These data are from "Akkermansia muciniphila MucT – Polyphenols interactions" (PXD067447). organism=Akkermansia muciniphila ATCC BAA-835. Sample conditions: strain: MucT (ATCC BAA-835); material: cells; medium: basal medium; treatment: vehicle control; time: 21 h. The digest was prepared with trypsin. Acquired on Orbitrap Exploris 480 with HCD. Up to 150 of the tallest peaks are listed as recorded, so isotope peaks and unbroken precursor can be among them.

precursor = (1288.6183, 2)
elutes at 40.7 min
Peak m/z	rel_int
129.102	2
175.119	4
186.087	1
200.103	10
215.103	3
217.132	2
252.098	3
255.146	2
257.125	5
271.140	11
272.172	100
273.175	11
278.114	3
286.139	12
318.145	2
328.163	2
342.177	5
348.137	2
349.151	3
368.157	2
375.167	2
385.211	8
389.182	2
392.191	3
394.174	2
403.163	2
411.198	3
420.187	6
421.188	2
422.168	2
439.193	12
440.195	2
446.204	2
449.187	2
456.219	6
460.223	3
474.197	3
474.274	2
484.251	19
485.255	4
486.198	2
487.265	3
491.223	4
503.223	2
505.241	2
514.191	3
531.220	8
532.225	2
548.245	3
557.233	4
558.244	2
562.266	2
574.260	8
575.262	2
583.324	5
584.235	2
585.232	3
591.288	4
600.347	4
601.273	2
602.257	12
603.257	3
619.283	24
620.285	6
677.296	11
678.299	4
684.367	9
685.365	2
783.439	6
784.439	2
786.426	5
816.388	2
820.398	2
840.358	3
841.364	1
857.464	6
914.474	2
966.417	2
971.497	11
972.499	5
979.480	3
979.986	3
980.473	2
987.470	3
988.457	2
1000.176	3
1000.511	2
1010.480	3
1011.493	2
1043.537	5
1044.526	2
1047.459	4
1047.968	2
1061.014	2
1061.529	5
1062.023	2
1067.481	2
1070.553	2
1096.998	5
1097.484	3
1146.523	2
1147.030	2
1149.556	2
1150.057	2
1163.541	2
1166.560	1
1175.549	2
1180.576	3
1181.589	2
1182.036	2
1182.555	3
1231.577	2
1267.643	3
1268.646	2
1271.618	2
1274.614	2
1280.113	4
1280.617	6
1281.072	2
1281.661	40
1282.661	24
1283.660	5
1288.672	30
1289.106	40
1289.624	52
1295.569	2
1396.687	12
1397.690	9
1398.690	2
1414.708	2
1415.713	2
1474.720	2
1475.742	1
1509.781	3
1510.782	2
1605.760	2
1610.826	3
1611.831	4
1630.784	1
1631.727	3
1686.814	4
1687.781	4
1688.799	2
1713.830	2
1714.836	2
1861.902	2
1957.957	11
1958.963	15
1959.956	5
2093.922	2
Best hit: AQAANYPFCTIDPNVGMVTVPDPR - very high
Modified residues: none; Mass error: +0.8 ppm; Intensity explained: 58%; Bond coverage: 18 of 23; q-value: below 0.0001; Source protein: Ribosome-binding ATPase YchF (ychF, B2UNH1); Position in protein: 27-50; Protein's organism: Akkermansia muciniphila
Fragment matches:
mz,ion
175.12,y1+
272.17,y2+
484.25,y4+
583.32,y5+
684.37,y6+
783.44,y7+
914.47,y8+
971.50,y9+
1281.66,y12+
1396.69,y13+
1509.78,y14+
1610.83,y15+
1713.83,y16+
1957.96,y18+
979.48,y18++
1061.01,y19++
200.10,b2+
271.14,b3+
342.18,b4+
456.22,b5+
619.28,b6+
966.42,b9+
1295.57,b12+
255.15,y2-NH3+
439.19,b5-NH3+
601.27,b6-H2O+
602.26,b6-NH3+
591.29,a6+
1280.11,parent-NH3++
186.09,internal AN
257.13,internal AAN
278.11,internal NY
348.14,internal PFC
349.15,internal ANY
375.17,internal NYP
389.18,internal GMVT
420.19,internal AANY
446.20,internal ANYP
449.19,internal PFCT
562.27,internal PFCTI
677.30,internal PFCTID
273.18,y2+ isotope
421.19,internal AANY isotope
440.20,b5-NH3+ isotope
485.26,y4+ isotope
603.26,b6-NH3+ isotope
620.29,b6+ isotope
678.30,internal PFCTID isotope
685.37,y6+ isotope
784.44,y7+ isotope
972.50,y9+ isotope
979.99,y18++ isotope
1280.62,parent-NH3++ isotope
1282.66,y12+ isotope
1283.66,y12+ 2nd isotope
1397.69,y13+ isotope
1398.69,y13+ 2nd isotope
1510.78,y14+ isotope
1611.83,y15+ isotope
1714.84,y16+ isotope
1958.96,y18+ isotope
1959.96,y18+ 2nd isotope
Likely co-fragmented peptide: DVAVVGCSTDSEFSHWAWINTPR/2 at m/z 1289.09, with b2+ 215.10, b3+ 286.14, b4+ 385.21, y4+ 487.27, y5+ 600.35, y6+ 786.43, y7+ 857.46, y8+ 1043.54, y11+ 1414.71, y13+ 1630.78, y18+ 2093.92